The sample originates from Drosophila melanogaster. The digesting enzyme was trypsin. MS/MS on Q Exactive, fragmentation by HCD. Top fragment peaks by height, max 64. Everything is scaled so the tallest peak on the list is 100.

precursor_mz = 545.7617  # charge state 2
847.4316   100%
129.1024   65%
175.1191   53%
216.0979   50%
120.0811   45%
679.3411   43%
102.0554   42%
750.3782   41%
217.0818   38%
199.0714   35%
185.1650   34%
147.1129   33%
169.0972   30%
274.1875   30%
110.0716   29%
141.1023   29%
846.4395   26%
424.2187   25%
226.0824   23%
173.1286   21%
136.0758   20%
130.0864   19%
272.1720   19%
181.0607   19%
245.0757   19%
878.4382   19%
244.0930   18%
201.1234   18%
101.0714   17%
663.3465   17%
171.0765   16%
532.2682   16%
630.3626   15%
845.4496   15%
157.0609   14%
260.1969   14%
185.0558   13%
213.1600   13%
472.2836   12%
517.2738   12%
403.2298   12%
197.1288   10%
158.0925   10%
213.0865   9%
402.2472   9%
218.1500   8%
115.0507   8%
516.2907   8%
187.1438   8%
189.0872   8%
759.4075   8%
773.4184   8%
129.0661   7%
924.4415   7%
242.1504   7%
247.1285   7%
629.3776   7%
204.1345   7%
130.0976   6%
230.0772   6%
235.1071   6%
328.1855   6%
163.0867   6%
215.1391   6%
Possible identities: {"NEPAFEEVR": "very high, 99%"}
Modifications: none | Formula: C47H71N13O17 | Explained intensity: 39% | Cleavages seen: 7 of 8 | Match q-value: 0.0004 | Residues the ladder does not order: N1-E2
Marked peaks:
- 102.0554: immonium E
- 120.0811: immonium F
- 158.0925: y_1-NH3
- 175.1191: y_1
- 216.0979: a_2
- 226.0824: b_2-H2O
- 244.0930: b_2
- 274.1875: y_2
- 403.2298: y_3
- 424.2187: y_7 2+
- 532.2682: y_4
- 679.3411: y_5
- 750.3782: y_6
- 847.4316: y_7